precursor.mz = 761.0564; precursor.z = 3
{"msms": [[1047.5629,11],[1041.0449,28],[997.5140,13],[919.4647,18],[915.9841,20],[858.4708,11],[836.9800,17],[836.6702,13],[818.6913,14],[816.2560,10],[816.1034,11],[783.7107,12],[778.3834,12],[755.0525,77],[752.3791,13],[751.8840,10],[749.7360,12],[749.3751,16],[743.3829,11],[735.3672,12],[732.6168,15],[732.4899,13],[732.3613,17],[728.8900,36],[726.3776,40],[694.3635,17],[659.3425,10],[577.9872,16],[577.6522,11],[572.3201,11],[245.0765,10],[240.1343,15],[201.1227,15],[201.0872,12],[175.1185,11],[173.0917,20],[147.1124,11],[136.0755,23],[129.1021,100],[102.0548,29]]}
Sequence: EASYDEIKNAIKEESEGKLK, 0.90
Error: -0.5 ppm
Matched intensity: 58%
Backbone bonds with an ion: 7 of 19
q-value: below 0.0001
Observed mass: 2280.147 Da
Marked peaks: 102.0548: a1 | 129.1021: y1-H2O | 136.0755: immonium Y | 147.1124: y1 | 173.0917: a2 | 201.0872: b2 | 245.0765: internal DE | 572.3201: y10-NH3^2+ | 694.3635: y18^3+ | 728.8900: y13-NH3^2+ | 755.0525: prec-H2O^3+ | 858.4708: y15^2+ | 915.9841: y16^2+ | 919.4647: y8 | 997.5140: y17^2+ | 1041.0449: y18^2+ | 1047.5629: y9

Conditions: Cleaved with trypsin. The measurements used Orbitrap Exploris 480 as the mass spectrometer and HCD for fragmentation.